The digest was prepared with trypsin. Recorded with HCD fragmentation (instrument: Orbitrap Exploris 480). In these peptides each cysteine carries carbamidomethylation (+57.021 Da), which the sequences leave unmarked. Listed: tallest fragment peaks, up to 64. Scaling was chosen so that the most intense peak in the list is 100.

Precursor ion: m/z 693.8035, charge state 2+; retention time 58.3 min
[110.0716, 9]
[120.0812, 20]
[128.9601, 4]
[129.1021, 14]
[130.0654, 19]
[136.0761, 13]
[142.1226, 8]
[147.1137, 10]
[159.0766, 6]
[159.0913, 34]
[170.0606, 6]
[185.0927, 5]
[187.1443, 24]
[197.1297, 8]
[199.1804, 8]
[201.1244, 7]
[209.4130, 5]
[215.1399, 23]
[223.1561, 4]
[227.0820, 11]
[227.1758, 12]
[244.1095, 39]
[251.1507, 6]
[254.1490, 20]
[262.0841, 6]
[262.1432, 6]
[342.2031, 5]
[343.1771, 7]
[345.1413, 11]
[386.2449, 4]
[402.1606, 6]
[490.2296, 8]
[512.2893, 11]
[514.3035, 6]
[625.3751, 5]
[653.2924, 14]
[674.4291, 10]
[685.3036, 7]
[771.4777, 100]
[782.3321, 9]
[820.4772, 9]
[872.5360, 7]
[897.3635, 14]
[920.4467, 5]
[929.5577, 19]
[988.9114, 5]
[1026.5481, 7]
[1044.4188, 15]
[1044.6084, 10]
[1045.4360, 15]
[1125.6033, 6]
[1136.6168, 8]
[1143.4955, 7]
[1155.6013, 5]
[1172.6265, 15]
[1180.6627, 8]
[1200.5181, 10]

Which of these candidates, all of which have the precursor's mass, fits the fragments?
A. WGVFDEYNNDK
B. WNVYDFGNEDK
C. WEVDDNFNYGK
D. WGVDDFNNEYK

Answer A: WGVFDEYNNDK. Series b and y, matched ions: 11 for A, 3 for B, 2 for C and 6 for D.

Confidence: almost certain
Labelled peaks: imm(F) (120.0812) | y1-H2O (129.1021) | imm(Y) (136.0761) | y1 (147.1137) | imm(W) (159.0913) | b2 (244.1095) | y2 (262.1432) | b3 (343.1771) | y4 (490.2296) | y5 (653.2924) | y6 (782.3321) | b7 (897.3635) | y8 (1044.4188) | y9 (1143.4955) | y10 (1200.5181)